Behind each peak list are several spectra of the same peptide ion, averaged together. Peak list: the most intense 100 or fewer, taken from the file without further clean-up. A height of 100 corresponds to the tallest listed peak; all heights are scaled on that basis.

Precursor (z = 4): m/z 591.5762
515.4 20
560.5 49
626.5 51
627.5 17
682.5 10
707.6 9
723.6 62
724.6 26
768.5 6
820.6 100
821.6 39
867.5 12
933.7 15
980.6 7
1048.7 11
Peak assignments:
* 626.5 = y6
* 723.6 = y7
* 820.6 = y8
* 933.7 = y9
* 1048.7 = y10
* 515.4 = b16+++
* 867.5 = y17-H2O++
* 980.6 = a11
* 627.5 = y6 iso1
* 724.6 = y7 iso1
* 821.6 = y8 iso1
Putative IDs:
1. TPISGGVHSATAVHDLPPPALAVR [uncertain]

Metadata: The sample is from Zea mays. Which fragmentation method? HCD. Low-resolution MS/MS; allow 0.5 m/z on fragment masses.